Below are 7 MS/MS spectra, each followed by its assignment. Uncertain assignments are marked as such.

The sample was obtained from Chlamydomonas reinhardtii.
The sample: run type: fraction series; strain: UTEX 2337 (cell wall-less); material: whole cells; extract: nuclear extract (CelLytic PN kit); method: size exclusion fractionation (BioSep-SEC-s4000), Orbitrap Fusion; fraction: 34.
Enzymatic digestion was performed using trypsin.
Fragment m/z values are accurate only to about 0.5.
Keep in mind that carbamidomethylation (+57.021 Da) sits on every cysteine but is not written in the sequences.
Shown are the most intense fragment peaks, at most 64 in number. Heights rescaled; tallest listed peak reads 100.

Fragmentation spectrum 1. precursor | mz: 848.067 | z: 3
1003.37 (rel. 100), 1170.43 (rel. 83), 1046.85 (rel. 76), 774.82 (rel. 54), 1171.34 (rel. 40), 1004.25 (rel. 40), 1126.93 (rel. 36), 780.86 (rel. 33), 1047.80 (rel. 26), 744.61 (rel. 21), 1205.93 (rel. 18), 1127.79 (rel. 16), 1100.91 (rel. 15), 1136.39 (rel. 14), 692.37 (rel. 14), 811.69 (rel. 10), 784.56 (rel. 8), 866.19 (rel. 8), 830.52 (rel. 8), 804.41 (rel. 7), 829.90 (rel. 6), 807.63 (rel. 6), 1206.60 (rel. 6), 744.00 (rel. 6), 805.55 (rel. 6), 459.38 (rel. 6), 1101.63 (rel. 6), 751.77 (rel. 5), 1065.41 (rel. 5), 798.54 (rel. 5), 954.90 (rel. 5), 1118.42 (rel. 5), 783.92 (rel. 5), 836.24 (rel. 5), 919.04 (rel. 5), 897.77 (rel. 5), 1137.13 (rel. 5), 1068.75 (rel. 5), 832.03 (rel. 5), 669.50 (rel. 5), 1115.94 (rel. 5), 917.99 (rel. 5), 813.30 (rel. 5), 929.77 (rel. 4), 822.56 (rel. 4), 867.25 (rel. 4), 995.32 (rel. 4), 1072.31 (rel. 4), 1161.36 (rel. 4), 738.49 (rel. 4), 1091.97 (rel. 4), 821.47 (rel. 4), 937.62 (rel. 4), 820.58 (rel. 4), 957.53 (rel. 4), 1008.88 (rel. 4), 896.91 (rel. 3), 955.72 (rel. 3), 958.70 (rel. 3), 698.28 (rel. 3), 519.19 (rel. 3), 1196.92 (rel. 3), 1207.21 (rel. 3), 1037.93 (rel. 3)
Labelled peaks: {"y4": 459.38, "y7 +FTD": 822.56, "y8 +D": 937.62, "y14 2+": 783.92, "y18 2+": 1003.37, "y19 2+ +S": 1046.85, "y20 2+ +C": 1126.93, "y21 2+ +S": 1170.43, "y21 3+": 780.86, "y22 2+ +A": 1205.93, "b14-H2O 2+": 744.61, "y19-H2O 3+ or y19-NH3 3+": 692.37}
Call: MASCSPDIISLDQSVDFTDGVKR via the M+1 peak (95%)
Elemental formula: C106H173N29O39S2
Matched intensity: 48%
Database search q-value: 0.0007
Organism: Chlamydomonas reinhardtii
Measured neutral mass: 2541.179 Da (M+1 peak)

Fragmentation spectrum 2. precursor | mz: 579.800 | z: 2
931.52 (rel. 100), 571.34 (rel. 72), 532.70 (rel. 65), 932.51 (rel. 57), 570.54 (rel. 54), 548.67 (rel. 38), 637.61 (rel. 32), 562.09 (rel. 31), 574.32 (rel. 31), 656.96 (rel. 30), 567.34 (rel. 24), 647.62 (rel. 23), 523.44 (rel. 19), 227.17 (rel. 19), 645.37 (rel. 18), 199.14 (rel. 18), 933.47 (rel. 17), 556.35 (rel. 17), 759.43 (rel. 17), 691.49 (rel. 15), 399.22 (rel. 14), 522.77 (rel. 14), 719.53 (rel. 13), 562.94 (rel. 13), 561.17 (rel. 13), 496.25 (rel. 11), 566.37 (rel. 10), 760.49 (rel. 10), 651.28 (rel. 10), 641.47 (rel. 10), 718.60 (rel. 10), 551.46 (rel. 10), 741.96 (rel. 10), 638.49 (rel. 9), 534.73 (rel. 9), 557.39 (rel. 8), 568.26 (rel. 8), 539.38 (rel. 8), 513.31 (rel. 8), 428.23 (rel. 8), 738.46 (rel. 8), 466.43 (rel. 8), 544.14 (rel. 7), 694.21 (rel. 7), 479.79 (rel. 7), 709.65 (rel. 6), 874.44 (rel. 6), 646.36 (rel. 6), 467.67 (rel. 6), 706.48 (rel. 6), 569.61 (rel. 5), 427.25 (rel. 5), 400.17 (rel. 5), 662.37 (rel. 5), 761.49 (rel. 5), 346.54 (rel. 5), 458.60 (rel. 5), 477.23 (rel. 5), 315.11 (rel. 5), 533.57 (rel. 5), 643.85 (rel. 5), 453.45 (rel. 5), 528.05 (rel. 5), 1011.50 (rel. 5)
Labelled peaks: {"y4": 477.23, "y5 +P": 574.32, "y6 +A": 645.37, "y7 +N": 759.43, "y8 +D": 874.44, "y9 +G": 931.52, "y9 2+": 466.43, "y10 2+ +L": 522.77, "b2 +LL": 227.17, "b4 +GD": 399.22, "b5 +N": 513.31, "b8 +APG": 738.46, "b10 +CI": 1011.50, "b5-NH3": 496.25, "b6-H2O": 566.37, "b6-NH3": 567.34, "a2": 199.14, "a6 or y5-H2O": 556.35, "precursor-H2O 2+": 570.54, "b4 isotope": 400.17, "b6-NH3 isotope": 568.26, "y6 isotope": 646.36, "y7 isotope": 760.49, "y9 isotope": 932.51}
Call: LLGDNAPGCIK via the M+1 peak (99%)
Elemental formula: C49H84N14O16S
Matched intensity: 46%
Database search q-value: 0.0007
Organism: Chlamydomonas reinhardtii
Measured neutral mass: 1157.585 Da (M+1 peak)

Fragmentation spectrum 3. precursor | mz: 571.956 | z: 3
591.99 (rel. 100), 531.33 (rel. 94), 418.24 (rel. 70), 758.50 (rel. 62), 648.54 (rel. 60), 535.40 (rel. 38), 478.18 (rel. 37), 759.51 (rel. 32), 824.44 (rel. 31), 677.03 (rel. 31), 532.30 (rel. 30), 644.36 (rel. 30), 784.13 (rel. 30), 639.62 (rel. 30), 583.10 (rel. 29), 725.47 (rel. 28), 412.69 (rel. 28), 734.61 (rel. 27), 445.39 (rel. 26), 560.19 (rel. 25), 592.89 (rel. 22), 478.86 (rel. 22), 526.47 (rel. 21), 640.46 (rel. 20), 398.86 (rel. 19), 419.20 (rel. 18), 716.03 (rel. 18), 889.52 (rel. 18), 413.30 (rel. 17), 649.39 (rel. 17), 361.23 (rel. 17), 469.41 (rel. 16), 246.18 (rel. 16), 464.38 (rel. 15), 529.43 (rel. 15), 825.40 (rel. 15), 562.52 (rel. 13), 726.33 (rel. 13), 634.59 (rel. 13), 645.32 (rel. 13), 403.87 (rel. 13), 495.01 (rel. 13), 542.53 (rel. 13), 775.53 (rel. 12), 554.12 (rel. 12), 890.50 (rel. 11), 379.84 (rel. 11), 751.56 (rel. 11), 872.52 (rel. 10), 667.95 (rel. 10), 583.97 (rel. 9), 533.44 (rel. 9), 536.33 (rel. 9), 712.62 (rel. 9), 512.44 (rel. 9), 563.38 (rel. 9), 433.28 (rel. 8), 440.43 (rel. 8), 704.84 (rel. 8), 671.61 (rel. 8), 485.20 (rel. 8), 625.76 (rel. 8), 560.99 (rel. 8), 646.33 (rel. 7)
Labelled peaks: {"y2 +VK": 246.18, "y3 +D": 361.23, "y4 +G": 418.24, "y5 +I": 531.33, "y6 +L": 644.36, "y7 +N": 758.50, "y8 +M": 889.52, "y8 2+": 445.39, "y9 2+ +V": 495.01, "b8": 824.44, "b8 2+": 412.69, "b9 2+ +M": 478.18, "b10 2+ +N": 535.40, "b11 2+ +L": 591.99, "b12 2+ +I": 648.54, "b13 2+ +G": 677.03, "b14 2+ +D": 734.61, "b15 2+ +V": 784.13, "b14-H2O 2+ or b7": 725.47, "y4 isotope": 419.20, "y5 isotope": 532.30, "y6 isotope": 645.32, "y7 isotope": 759.51, "b8 isotope": 825.40, "y8 isotope": 890.50}
Call: SAHNVSEVMNLIGDVK via the M+1 peak (99%)
Elemental formula: C72H121N21O25S
Matched intensity: 62%
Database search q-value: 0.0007
Organism: Chlamydomonas reinhardtii
Measured neutral mass: 1712.846 Da (M+1 peak)

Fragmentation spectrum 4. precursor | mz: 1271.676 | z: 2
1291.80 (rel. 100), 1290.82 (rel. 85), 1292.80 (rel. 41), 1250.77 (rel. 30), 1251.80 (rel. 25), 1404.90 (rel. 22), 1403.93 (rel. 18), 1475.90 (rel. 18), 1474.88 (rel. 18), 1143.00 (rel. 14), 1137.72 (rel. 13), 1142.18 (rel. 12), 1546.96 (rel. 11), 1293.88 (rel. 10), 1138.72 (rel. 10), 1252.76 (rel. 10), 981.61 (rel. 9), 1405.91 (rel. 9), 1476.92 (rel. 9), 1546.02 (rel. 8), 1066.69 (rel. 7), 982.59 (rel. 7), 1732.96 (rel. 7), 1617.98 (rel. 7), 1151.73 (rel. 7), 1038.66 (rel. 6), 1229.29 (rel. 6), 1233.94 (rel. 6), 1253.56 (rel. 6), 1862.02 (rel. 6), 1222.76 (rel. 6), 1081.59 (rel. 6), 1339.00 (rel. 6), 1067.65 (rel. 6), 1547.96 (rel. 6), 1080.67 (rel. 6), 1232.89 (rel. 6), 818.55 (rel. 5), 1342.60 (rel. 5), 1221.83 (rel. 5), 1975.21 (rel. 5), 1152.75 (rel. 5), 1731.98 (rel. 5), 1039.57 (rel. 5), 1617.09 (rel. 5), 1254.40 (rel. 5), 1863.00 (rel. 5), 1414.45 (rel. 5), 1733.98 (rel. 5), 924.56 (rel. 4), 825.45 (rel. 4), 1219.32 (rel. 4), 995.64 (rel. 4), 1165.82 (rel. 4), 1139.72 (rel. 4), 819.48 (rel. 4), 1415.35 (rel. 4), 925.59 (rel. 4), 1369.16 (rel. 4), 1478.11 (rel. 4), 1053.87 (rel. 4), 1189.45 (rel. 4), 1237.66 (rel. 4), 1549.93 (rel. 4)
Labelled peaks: {"y8": 818.55, "y9 +Y": 981.61, "y10 +V": 1080.67, "y12 +PI": 1290.82, "y13 +I": 1403.93, "y14 +A": 1474.88, "y15 +A": 1546.02, "y16 +A": 1617.09, "y17 +D": 1731.98, "b9": 924.56, "b10 +A": 995.64, "b11 +A": 1066.69, "b12 +A": 1137.72, "b13 +I": 1250.77, "b13-H2O": 1232.89, "a11": 1038.66, "a13": 1222.76, "y9 isotope": 982.59, "b11 isotope": 1067.65, "b12 isotope": 1138.72, "b13 isotope": 1251.80, "y14 isotope": 1475.90}
Call: VPEGLALEDAAAIPIVYGTADVSLR via the M+2 peak (90%)
Elemental formula: C114H186N28O37
Matched intensity: 43%
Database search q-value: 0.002
Organism: Chlamydomonas reinhardtii
Measured neutral mass: 2541.337 Da (M+2 peak)

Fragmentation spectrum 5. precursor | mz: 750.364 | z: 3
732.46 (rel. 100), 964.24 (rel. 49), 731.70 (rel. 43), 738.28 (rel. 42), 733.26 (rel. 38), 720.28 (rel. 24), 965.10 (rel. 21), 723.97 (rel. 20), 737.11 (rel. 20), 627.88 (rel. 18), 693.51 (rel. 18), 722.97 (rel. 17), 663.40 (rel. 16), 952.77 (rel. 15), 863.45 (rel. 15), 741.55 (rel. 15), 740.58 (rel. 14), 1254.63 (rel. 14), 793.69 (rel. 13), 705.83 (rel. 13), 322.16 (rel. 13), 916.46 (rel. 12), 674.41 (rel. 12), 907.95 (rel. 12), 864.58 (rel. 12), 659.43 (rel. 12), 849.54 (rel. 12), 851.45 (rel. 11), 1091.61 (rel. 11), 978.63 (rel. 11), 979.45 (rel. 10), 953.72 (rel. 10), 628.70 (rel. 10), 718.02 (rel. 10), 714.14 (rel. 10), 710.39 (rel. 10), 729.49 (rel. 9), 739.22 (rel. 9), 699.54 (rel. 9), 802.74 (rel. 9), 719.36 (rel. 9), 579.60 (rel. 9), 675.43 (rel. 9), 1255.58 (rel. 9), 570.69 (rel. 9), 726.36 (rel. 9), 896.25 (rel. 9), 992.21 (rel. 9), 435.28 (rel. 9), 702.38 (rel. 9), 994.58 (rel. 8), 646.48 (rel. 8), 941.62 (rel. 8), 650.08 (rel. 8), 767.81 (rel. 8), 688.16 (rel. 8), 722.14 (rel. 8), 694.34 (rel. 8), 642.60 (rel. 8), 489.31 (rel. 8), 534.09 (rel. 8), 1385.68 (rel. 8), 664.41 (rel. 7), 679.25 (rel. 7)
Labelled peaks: {"y2 +FR": 322.16, "y5 +NNL": 663.40, "y7 +LS": 863.45, "y8 +M": 994.58, "y9 2+ +Y": 579.60, "b5": 534.09, "b9": 978.63, "b10 +I": 1091.61, "b11 +Y": 1254.63, "b11 2+": 627.88, "b12 +M": 1385.68, "b12 2+": 693.51, "b14 2+ +LS": 793.69, "b17 2+ +NNL": 964.24, "y3 or b4": 435.28, "b7-H2O or y6-H2O": 732.46, "y5 isotope": 664.41, "b11 isotope": 1255.58}
Call: FTEGVSEDIIYMLSNNLFR via the M+1 peak (90%)
Elemental formula: C101H154N24O32S
Matched intensity: 36%
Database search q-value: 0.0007
Organism: Chlamydomonas reinhardtii
Measured neutral mass: 2248.070 Da (M+1 peak)

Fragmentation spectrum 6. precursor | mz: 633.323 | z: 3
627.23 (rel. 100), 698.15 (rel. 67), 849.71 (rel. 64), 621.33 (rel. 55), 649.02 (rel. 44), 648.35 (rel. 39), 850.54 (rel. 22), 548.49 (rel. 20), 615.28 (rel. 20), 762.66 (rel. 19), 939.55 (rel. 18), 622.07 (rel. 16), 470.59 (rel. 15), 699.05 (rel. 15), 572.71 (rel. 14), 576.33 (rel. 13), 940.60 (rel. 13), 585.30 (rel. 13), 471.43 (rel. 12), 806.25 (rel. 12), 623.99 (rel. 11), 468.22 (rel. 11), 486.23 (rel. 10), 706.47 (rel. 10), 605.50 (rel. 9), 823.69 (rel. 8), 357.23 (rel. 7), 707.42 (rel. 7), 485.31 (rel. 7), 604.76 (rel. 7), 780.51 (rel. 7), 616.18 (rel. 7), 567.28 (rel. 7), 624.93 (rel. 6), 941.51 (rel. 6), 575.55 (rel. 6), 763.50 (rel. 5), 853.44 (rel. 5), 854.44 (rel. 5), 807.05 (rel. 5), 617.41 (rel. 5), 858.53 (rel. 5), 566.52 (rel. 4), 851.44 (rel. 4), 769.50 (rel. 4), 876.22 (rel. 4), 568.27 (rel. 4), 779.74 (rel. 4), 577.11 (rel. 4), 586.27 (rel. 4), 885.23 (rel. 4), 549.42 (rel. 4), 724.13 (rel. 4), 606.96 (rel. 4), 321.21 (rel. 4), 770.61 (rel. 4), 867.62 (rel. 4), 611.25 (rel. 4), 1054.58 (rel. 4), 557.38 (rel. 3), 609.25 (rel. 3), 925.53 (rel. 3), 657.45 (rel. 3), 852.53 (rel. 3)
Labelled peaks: {"y3 +SSK": 321.21, "y4 +F": 468.22, "y5 +V": 567.28, "y9": 939.55, "y9 2+": 470.59, "y10 2+ +R": 548.49, "y12 2+ +SL": 648.35, "y13 2+ +V": 698.15, "y14 2+ +E": 762.66, "y15 2+ +S": 806.25, "y16 2+ +S": 849.71, "b5-NH3": 486.23, "b6-NH3": 585.30, "b14-H2O 2+": 706.47, "precursor-H2O 3+": 627.23, "b6-NH3 isotope": 586.27, "y9 isotope": 940.60}
Call: QASSEVSLRPTSSVFSSK via the M+1 peak (99%)
Elemental formula: C80H133N23O30
Matched intensity: 51%
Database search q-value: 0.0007
Organism: Chlamydomonas reinhardtii
Measured neutral mass: 1896.947 Da (M+1 peak)

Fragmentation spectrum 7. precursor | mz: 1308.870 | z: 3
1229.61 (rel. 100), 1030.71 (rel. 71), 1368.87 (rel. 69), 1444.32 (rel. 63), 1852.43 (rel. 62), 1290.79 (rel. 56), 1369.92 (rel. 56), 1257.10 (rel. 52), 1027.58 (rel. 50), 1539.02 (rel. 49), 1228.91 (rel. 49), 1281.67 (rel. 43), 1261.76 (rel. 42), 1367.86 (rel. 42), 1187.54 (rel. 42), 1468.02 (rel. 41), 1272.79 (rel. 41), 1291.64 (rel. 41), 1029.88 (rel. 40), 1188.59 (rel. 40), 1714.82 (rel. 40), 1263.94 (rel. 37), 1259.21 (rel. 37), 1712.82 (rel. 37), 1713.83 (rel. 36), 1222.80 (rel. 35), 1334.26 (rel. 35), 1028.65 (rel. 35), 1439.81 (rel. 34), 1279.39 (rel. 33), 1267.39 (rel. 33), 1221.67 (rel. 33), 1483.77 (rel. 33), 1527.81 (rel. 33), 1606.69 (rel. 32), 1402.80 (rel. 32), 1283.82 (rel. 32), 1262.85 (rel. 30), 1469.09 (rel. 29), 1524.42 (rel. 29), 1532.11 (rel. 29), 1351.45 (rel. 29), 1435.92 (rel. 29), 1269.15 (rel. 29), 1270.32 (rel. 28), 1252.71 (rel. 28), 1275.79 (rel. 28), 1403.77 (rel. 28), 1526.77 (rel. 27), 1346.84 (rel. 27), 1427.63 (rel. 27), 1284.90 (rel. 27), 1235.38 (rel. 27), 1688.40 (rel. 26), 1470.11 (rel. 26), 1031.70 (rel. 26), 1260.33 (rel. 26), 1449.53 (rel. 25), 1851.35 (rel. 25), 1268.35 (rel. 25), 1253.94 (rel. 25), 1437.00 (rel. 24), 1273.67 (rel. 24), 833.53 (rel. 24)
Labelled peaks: {"y9": 1027.58, "y10 +C": 1187.54, "y12 +NT": 1402.80, "b11": 1221.67, "b15": 1712.82, "b27 2+": 1532.11, "b32 2+": 1851.35, "y9 isotope": 1028.65, "y12 isotope": 1403.77, "b15 isotope": 1713.83}
Call: CQDLTTLCGGDTCMVALSDEEYNTCPAFYSQLMA via the M+3 peak (60%)
Measured neutral mass: 3923.588 Da (M+3 peak)